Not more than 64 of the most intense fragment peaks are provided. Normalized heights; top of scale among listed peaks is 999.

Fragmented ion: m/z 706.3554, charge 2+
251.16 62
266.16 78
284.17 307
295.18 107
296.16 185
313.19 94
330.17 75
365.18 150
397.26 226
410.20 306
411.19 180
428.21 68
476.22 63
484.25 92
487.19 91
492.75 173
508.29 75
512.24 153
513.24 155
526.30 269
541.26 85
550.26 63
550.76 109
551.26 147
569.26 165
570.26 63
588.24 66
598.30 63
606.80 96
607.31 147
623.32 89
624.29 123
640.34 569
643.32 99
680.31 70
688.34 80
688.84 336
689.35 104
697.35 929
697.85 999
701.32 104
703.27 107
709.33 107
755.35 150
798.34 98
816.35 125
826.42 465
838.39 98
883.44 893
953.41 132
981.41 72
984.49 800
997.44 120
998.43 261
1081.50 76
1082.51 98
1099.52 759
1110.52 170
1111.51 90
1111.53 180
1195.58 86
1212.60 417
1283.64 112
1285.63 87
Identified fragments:
- y(2), 284.17
- y(3), 397.26
- y(4), 526.30
- y(5), 640.34
- y(6), 826.42
- y(7), 883.44
- y(8), 984.49
- y(8)++, 492.75
- y(9), 1099.52
- y(9)++, 550.26
- y(10), 1212.60
- y(10)++, 606.80
- y(11), 1283.64
- b(3), 313.19
- b(4), 428.21
- y(2)-H2O, 266.16
- y(4)-H2O, 508.29
- y(5)-NH3, 623.32
- y(9)-H2O, 1081.50
- y(9)-H2O++, 541.26
- y(10)-NH3, 1195.58
- b(3)-H2O, 295.18
- b(3)-NH3, 296.16
- b(4)-H2O, 410.20
- b(4)-NH3, 411.19
- b(5)-NH3, 512.24
- b(6)-NH3, 569.26
- b(7)-NH3, 755.35
- b(9)-H2O, 997.44
- b(9)-NH3, 998.43
- b(10)-H2O, 1110.52
- b(10)-NH3, 1111.51
- b(11)-H2O++, 624.29
- precursor-H2O++, 697.35
- precursor-NH3++, 697.85
- int(LDT), 330.17
- int(GWNE), 487.19
- y(9)-H2O M+1, 1082.51
Rank 1: QALDTGWNELHK
ID confidence: firm, 99%
Runners-up: none in contention
Chemical formula: C62H94N18O20
Intensity explained: 77%
Cleavages seen: 10 of 11
Protein: Spectrin beta chain, non-erythrocytic 1 (SPTBN1, Q01082)
Position in protein: 1145-1156
Measured neutral mass: 1410.696 Da
Peptide ends: one end was not made by the enzyme

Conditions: This one is from Homo sapiens. The sample: material: cerebral cortex; clinical group: Alzheimer disease; extract: sarkosyl-insoluble fraction. Enzyme used for proteolysis: trypsin. Acquisition instrument: timsTOF Pro.